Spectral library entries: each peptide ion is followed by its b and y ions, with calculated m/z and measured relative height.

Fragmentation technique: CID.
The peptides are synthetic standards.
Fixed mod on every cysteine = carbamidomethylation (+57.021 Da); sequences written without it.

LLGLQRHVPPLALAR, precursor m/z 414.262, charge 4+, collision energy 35
123.582	1	y2^2
175.119	2	y1
180.124	11	y3^2
215.642	10	y4^2
227.175	3	b2
246.156	30	y2
272.184	1	y5^2
284.197	1	b3
306.527	1	b8^3
325.203	1	y9^3
338.878	13	b9^3
341.224	1	b6^2
359.240	47	y3
369.237	7	y7^2
371.229	20	b10^3
377.237	1	y10^3
397.281	4	b4
408.924	1	b11^3
409.753	1	b7^2
430.277	55	y4
432.603	24	b12^3
457.617	1	y12^3
459.288	8	b8^2
470.298	6	b13^3
476.625	27	y13^3
487.301	1	y9^2
493.977	1	b14^3
507.814	23	b9^2
514.319	7	y14^3
543.361	3	y5
556.340	18	b10^2
565.351	1	y10^2
612.882	100	b11^2
629.381	1	y11^2
640.414	1	y6
648.401	69	b12^2
681.441	1	b6
685.923	1	y12^2
704.943	1	b13^2
714.433	1	y13^2
737.467	1	y7
740.462	1	b14^2
818.500	1	b7
836.535	1	y8
917.568	1	b8

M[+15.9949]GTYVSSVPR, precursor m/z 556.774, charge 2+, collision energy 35
175.119	5	y1
205.064	41	b2
272.172	70	y2
273.156	7	y5^2
306.112	20	b3
322.690	1	y6^2
371.240	16	y3
454.745	1	y8^2
458.272	27	y4
469.175	14	b4
483.256	1	y9^2
545.304	100	y5
568.244	30	b5
644.373	67	y6
655.276	7	b6
742.308	4	b7
807.436	82	y7
841.376	18	b8
908.484	12	y8
938.429	2	b9
965.505	4	y9

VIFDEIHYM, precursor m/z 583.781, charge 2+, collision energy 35
213.160	19	b2
282.136	1	y4^2
313.122	2	y2
360.228	4	b3
427.724	1	b7^2
450.181	9	y3
475.255	3	b4
477.705	13	y7^2
509.256	2	b8^2
534.247	2	y8^2
563.265	7	y4
604.298	4	b5
692.307	5	y5
717.382	5	b6
807.334	12	y6
854.441	4	b7
954.403	100	y7
1017.504	3	b8
1067.487	2	y8

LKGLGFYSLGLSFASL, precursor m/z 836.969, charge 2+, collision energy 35
242.186	2	b2
290.171	4	y3
299.208	3	b3
412.292	6	b4
437.239	7	y4
469.313	5	b5
490.284	3	b9^2
524.271	14	y5
575.337	11	b11^2
616.382	34	b6
637.356	16	y6
692.387	12	b13^2
694.377	72	y7
727.906	35	b14^2
771.422	66	b15^2
779.445	34	b7
780.427	32	y15^2
807.461	19	y8
866.477	21	b8
894.493	28	y9
979.561	100	b9
1036.583	21	b10
1057.556	36	y10
1149.667	39	b11
1204.625	9	y11
1236.699	18	b12
1261.646	18	y12
1374.730	4	y13
1383.767	30	b13
1431.752	20	y14
1454.804	15	b14
1541.836	1	b15
1559.847	1	y15

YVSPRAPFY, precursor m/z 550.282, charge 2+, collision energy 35
182.081	4	y1
263.139	30	b2
302.166	1	b5^2
327.174	1	y5^2
329.150	1	y2
350.171	11	b3
375.700	1	y6^2
386.211	1	b7^2
419.216	15	y7^2
426.202	4	y3
447.224	1	b4
459.745	7	b8^2
468.751	2	y8^2
497.239	2	y4
603.325	1	b5
653.341	1	y5
674.362	5	b6
750.393	24	y6
771.415	1	b7
837.425	100	y7
918.483	9	b8
936.494	1	y8

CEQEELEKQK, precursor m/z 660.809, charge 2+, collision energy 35
275.171	35	y2
290.081	64	b2
323.200	1	y5^2
403.266	100	y3
418.139	56	b3
452.243	2	y7^2
516.272	29	y8^2
523.727	3	b8^2
532.309	88	y4
547.182	39	b4
580.793	10	y9^2
645.393	88	y5
676.224	30	b5
774.436	93	y6
789.308	39	b6
903.478	96	y7
918.351	74	b7
1031.537	96	y8
1046.446	22	b8
1160.579	5	y9
1174.505	51	b9

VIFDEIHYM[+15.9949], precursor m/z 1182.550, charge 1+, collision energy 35
329.117	1	y2
360.228	1	b3
466.175	25	y3
475.255	1	b4
579.260	7	y4
604.298	6	b5
708.302	6	y5
717.382	9	b6
823.329	3	y6
854.441	59	b7
970.398	8	y7
1017.504	100	b8
1083.482	1	y8

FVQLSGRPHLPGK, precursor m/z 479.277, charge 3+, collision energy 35
147.113	1	y1
204.134	1	y2
247.144	9	b2
276.169	1	y5^2
301.187	4	y3
324.695	1	y6^2
375.203	7	b3
394.724	1	b7^2
402.746	1	y7^2
414.271	1	y4
431.256	8	y8^2
443.251	1	b8^2
474.772	1	y9^2
488.287	1	b4
511.780	1	b9^2
531.314	29	y10^2
551.330	1	y5
568.322	1	b10^2
575.319	1	b5
595.344	100	y11^2
616.849	1	b11^2
632.340	1	b6
644.878	9	y12^2
645.359	9	b12^2
648.383	5	y6
788.441	1	b7
861.505	1	y8
948.537	1	y9
1061.621	1	y10

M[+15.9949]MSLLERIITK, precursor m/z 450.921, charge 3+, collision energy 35
147.113	1	y1
181.126	1	y3^2
248.160	2	y2
279.083	5	b2
315.719	3	y5^2
361.245	1	y3
366.115	1	b3
380.240	2	y6^2
436.782	7	y7^2
439.217	5	b7^2
474.329	1	y4
479.199	1	b4
493.324	4	y8^2
495.759	2	b8^2
536.840	100	y9^2
552.301	2	b9^2
592.283	1	b5
602.360	6	y10^2
602.825	1	b10^2
630.430	1	y5
721.326	1	b6
759.472	1	y6
872.556	1	y7
877.427	1	b7
985.640	1	y8
990.511	1	b8
1103.595	1	b9